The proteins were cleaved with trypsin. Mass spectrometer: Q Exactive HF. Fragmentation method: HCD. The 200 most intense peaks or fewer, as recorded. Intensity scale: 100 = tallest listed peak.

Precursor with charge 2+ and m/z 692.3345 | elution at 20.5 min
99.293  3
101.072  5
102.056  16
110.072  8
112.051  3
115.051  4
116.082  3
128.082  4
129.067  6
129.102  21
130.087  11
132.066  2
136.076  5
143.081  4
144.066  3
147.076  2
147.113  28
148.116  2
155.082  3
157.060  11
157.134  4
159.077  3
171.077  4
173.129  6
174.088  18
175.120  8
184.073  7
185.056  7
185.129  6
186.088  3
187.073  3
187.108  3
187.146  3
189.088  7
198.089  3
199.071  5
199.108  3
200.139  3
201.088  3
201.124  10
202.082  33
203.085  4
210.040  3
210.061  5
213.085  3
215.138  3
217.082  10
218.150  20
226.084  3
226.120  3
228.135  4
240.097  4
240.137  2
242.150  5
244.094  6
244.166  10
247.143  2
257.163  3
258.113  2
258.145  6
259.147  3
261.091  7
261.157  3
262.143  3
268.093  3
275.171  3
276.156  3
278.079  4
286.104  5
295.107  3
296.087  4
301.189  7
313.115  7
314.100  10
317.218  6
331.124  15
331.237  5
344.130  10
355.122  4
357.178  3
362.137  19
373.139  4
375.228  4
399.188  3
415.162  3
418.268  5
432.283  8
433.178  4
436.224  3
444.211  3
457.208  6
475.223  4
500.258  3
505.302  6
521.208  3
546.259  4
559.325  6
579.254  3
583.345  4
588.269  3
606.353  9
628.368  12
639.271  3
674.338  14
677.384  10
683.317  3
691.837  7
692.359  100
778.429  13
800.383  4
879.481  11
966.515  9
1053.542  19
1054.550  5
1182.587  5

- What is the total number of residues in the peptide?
  It contains 14 residues.

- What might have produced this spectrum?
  {"NSESSTTATSTVAK": "99%"}

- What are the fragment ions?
  y(1) 147.113
y(2) 218.150
y(3) 317.218
y(4) 418.268
y(5) 505.302
y(6) 606.353
y(7) 677.384
y(8) 778.429
y(9) 879.481
y(10) 966.515
y(11) 1053.542
y(12) 1182.587
b(2) 202.082
b(3) 331.124
y(1)-H2O 129.102
y(1)-NH3 130.087
y(2)-H2O 200.139
y(2)-NH3 201.124
b(2)-H2O 184.073
b(2)-NH3 185.056
b(3)-H2O 313.115
b(3)-NH3 314.100
a(2) 174.088
Imm-E 102.056
y(1) iso1 148.116
b(2) iso1 203.085
y(11) iso1 1054.550

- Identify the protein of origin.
  Fanconi anemia group I protein (CELE_D2030.3, P90790, Caenorhabditis elegans), residues 464 to 477.

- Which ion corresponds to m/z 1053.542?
  m/z 1053.542: y(11), the last 11 residues (SSTTATSTVAK), charge 1+.